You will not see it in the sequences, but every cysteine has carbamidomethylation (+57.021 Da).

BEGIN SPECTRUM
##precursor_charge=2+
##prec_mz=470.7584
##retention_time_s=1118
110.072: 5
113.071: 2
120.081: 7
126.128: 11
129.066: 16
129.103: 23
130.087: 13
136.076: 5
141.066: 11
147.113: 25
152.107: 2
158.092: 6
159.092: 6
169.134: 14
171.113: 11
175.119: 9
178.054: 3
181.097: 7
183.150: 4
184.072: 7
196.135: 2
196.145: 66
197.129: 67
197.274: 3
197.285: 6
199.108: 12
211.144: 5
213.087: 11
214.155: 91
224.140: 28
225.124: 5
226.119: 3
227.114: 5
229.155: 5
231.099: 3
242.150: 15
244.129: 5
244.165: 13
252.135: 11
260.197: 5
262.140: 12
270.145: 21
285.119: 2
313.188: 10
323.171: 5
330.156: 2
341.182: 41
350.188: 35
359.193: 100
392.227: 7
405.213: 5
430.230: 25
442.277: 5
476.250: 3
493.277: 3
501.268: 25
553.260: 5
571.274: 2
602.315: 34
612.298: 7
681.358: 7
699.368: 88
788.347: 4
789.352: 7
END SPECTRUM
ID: QLPTAAPDK
How sure: confident
Chemical formula: C41H69N11O14 | Intensity explained: 66% | Order taken from the database: Q1-L2
Interpreted peaks:
129.10: y(1)-H2O
130.09: y(1)-NH3
147.11: y(1)
171.11: PT-CO internal
181.10: PT-H2O internal
183.15: LP-CO internal
199.11: PT internal
211.14: LP internal
213.09: PD internal
214.16: a(2)
224.14: b(2)-H2O
225.12: b(2)-NH3
242.15: b(2)
244.13: y(2)-H2O
252.14: PTA-H2O internal
262.14: y(2)
270.15: PTA internal
341.18: y(3)-H2O
350.19: y(7)++
359.19: y(3)
430.23: y(4)
493.28: b(5)-H2O
501.27: y(5)
553.26: PTAAPD internal
602.32: y(6)
681.36: y(7)-H2O
699.37: y(7)

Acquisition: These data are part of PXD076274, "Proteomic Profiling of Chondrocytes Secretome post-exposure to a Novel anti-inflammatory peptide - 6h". Sampled organism(s): Homo sapiens. Sample conditions: strain: SW1353. Protein digestion was performed with trypsin. Instrument used: Q Exactive HF.